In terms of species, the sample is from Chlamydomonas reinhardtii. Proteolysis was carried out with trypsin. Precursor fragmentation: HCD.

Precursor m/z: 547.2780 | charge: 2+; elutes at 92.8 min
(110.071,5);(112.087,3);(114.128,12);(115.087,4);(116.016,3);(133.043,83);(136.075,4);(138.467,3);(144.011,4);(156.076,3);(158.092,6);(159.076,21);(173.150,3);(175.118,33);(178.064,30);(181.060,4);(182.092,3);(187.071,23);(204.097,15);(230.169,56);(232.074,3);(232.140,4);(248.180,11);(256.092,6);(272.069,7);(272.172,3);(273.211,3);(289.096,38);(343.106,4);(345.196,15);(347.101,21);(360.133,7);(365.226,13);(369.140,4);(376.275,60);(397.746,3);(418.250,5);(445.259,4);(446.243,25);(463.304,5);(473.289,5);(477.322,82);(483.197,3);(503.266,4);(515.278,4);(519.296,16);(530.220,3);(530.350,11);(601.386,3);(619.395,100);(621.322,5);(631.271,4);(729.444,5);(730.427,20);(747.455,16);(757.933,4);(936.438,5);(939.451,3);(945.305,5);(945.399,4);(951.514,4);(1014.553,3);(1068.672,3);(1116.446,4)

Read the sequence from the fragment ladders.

For precursor m/z 547.2780 and charge 2+: neutral mass 1092.541 Da.

The y series goes from the C-terminus, and its starting value is water plus a proton (19.018):
y1 376.275: +357.257 = K(+229.16)
y2 477.322: +101.047 = T
y4 619.395: +142.073 = possibly A + A
y5 747.455: +128.060 = Q
How far from the last y ion to MH+? 346.09 = a gap, perhaps C(+57.02) + W

The b series is read from the N-terminus and starts from a proton (1.007):
b? 187.071: +186.064 = a gap, perhaps W, or A + D, or E + G
b? 347.101: +160.030 = C(+57.02)

The steps fix {186.064}C[Carbamidomethyl]Q{142.073}TK[TMT6plex], where a mass stands for residues that they leave open.

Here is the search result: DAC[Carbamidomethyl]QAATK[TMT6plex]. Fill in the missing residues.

The gap of 186.064 is DA, calculated 186.064.
The gap of 142.073 is AA, calculated 142.074.
The peptide's calculated mass is 1092.544 Da.

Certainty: 0.98
Peak annotations:
- 619.395: y4
- 133.043: immonium C(cam)
- 477.322: y2
- 376.275: y1
- 230.169: intact tag
- 289.096: int(C[Carbamidomethyl]Q)
- 187.071: b2
- 159.076: a2
- 347.101: b3
- 730.427: y5-NH3
- 747.455: y5
- 365.226: y5-H2O++
- 530.350: y3-H2O
- 360.133: int(AC[Carbamidomethyl]Q)
- 729.444: y5-H2O
- 232.074: int(AC[Carbamidomethyl])
- 601.386: y4-H2O